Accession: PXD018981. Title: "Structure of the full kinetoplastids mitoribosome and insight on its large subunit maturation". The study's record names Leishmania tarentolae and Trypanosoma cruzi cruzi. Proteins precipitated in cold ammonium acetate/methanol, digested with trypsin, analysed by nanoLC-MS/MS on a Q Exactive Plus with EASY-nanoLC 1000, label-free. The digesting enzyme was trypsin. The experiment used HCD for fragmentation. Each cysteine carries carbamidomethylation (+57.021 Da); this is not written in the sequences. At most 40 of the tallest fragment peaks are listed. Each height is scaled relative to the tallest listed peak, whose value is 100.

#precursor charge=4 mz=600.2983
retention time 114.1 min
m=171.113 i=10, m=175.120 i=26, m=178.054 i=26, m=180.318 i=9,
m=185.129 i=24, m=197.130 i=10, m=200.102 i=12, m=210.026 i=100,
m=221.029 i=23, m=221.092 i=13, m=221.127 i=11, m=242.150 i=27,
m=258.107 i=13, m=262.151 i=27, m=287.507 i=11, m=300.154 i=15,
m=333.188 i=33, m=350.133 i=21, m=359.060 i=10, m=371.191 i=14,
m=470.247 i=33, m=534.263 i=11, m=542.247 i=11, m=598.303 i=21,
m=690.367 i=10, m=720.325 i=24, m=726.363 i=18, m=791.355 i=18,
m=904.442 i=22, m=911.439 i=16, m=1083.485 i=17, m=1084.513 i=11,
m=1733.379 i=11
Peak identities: {"175.120": "y(1) +R", "262.151": "y(2) +S", "333.188": "y(3) +A", "470.247": "y(4) +H", "598.303": "y(5) +Q", "726.363": "y(6) +Q", "911.439": "y(8) +GQ", "1083.485": "y(10) +GD", "542.247": "y(10)^2", "221.092": "b(2) +YG", "350.133": "b(3) +E", "534.263": "b(5) +LA", "720.325": "b(7) +DA", "904.442": "b(9) +LA", "171.113": "int(AV)", "185.129": "int(LA)", "200.102": "int(QA)", "242.150": "int(IQ)", "258.107": "int(ADA)", "300.154": "int(GEL)", "371.191": "int(GELA)"}
Candidates:
1. YGELADALAIQAVGDGQQQHASR	99%
Formula: C101H160N32O36 | Calculated monoisotopic mass: 2397.1673 Da | Error: -1.3 ppm | Intensity explained: 62% | Bonds covered: 13 of 22 | Protein match: Uncharacterized protein (LtaPh_1504100, A0A640KC04) | Location: 529-551 | Taxon: Leishmania tarentolae